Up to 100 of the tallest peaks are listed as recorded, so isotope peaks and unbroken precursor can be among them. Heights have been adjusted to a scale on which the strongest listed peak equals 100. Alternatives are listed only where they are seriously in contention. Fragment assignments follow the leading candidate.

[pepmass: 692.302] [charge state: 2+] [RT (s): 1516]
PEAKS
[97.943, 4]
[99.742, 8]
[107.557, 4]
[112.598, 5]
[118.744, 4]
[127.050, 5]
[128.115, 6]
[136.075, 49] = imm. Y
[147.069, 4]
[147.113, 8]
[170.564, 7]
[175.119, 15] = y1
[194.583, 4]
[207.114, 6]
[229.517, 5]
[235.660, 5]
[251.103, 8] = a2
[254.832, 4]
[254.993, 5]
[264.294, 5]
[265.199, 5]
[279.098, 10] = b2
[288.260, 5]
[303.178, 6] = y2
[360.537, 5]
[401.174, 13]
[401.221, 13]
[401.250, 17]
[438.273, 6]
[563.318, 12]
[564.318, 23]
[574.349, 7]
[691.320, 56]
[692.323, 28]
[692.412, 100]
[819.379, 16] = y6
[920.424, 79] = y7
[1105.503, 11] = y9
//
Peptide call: YDGQTQC[Carbamidomethyl]DIQR
ID confidence: 99%
PTMs: carbamidomethylation on C7 | Monoisotopic mass: 1382.5885 Da | Share of listed intensity explained: 34% | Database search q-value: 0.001 | Source protein: alpha-1,6-mannosyl-glycoprotein 6-beta-N-acetylglucosaminyltransferase (A0A3Q0KJT2) | Location: 84-94 | Neutral mass: 1382.589 Da

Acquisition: Origin (species): Schistosoma mansoni. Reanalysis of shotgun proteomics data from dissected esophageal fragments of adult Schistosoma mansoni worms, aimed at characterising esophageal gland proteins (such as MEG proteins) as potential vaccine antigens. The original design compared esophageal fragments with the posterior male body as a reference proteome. Digested with trypsin. MS used: Q Exactive HF.